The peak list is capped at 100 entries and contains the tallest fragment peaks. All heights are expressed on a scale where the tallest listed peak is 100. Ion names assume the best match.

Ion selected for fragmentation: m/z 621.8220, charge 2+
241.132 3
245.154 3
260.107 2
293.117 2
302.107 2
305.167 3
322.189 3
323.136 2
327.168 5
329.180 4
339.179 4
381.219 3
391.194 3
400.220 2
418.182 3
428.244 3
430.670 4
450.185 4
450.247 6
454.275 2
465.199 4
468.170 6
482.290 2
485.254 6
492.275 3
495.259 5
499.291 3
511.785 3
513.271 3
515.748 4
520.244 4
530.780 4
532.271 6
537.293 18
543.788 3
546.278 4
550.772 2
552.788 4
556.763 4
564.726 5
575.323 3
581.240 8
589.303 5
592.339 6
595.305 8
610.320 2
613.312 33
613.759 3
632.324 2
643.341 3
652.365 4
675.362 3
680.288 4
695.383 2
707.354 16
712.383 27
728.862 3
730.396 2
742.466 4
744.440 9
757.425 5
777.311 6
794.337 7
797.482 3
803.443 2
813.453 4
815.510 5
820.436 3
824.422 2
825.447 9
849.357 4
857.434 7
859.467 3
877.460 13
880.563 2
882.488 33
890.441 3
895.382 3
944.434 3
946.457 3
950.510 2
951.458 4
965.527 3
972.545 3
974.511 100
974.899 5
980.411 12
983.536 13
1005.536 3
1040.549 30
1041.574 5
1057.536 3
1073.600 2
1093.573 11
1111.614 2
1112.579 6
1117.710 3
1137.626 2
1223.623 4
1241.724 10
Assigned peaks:
485.25	y3
613.31	y4
712.38	y5
882.49	y7
983.54	y8
492.28	y8++
1040.55	y9
260.11	b3
418.18	b5
595.31	y4-H2O
965.53	y8-H2O
511.79	y9-H2O++
1093.57	y10-H2O
Leading candidate: MAGTGLVQFYR
ID confidence: 98%
Chemical formula: C56H87N15O15S
Bond coverage: 7 of 10
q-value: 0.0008
Organism: Phytophthora nicotianae
Observed mass: 1241.629 Da
Termini: one end was not made by the enzyme
Order not shown by the fragments: M1-A2, F9-R11

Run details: The sample analysed here came from Phytophthora nicotianae. Sample details: material: zoospore flagella membrane fraction; time: zoospore stage; medium: V8 liquid medium, then 2% water agar for 7 days, zoospores released in water; extract: membrane-enriched (Mem-PER), SDS-PAGE gel band in-gel tryptic digest. The enzyme used for digestion was trypsin. The mass spectrometer used for acquisition was timsTOF Pro.